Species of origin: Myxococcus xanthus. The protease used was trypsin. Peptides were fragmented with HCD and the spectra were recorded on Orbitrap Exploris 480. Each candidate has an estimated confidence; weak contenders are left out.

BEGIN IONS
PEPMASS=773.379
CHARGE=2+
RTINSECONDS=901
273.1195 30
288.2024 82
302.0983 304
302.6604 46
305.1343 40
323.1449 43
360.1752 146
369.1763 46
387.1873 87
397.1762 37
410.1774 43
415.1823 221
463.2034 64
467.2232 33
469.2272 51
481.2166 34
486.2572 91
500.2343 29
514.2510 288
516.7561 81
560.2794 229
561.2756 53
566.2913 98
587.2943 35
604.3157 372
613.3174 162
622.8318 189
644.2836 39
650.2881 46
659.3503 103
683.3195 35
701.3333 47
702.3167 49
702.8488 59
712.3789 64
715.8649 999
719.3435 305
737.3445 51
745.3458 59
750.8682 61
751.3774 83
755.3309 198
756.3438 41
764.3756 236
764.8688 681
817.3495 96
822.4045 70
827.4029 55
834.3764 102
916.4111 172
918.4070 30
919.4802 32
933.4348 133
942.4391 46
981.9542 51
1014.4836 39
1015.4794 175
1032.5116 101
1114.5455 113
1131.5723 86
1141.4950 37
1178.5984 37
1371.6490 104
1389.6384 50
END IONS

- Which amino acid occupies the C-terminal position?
  Residue: arginine (R).

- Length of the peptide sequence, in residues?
  Its length is 14 residues.

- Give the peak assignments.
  {"715.86": "y13++", "764.87": "prec-NH3++", "604.32": "y5", "719.34": "y6", "302.10": "b3", "514.25": "b5", "764.38": "prec-H2O++", "415.18": "b4", "622.83": "y11++", "1015.48": "y9-NH3", "916.41": "y8-NH3", "613.32": "b6", "933.43": "y8", "1114.55": "y10-NH3", "1371.65": "b13", "834.38": "y7", "1032.51": "y9", "566.29": "y10++", "817.35": "y7-NH3", "486.26": "a5", "387.19": "a4", "1131.57": "y10", "516.76": "y9++", "712.38": "b7", "702.32": "y6-NH3", "701.33": "y6-H2O", "942.44": "b9", "1014.48": "y9-H2O", "397.18": "b4-H2O", "587.29": "y5-NH3", "467.22": "y8++"}

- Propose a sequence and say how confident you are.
  N(+0.98)GEIVVVDDSGRER
Confidence in the match: 99%
Close rivals: -

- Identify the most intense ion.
  The peak at m/z 715.8649 is y13++: the last 13 residues (GEIVVVDDSGRER), charge 2+.